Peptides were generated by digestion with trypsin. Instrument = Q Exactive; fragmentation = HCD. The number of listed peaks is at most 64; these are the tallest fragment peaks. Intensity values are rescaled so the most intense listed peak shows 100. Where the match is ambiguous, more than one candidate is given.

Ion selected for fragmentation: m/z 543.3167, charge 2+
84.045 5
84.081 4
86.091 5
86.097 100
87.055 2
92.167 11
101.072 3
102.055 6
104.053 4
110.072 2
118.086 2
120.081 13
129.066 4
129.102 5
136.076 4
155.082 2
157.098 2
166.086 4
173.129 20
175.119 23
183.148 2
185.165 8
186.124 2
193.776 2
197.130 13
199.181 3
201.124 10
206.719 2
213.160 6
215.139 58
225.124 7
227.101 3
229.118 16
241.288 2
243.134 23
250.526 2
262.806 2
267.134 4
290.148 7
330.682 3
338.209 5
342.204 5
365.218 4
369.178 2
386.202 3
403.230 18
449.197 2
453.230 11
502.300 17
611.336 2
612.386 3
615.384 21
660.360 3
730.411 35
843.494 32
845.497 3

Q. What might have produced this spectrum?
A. EIIDLVLDR
Chance of being right: 0.99

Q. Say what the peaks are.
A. y1 +R 175.119 | y2 +D 290.148 | y3 +L 403.230 | y4 +V 502.300 | y5 +L 615.384 | y6 +D 730.411 | y7 +I 843.494 | b2 +EI 243.134 | y3-17 386.202 | b2-18 225.124 | b3-18 338.209 | b4-18 453.230 | a1 102.055 | a2 215.139 | internal-LV-28 185.165 | internal-ID-28 201.124 | internal-LV 213.160 | internal-ID 229.118 | internal-IID 342.204 | immonium E-18 84.045 | immonium L/I 86.097

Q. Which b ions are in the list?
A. b2.

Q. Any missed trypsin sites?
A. No missed cleavages.

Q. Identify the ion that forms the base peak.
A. m/z 86.097 is immonium L/I: the immonium ion of leucine or isoleucine.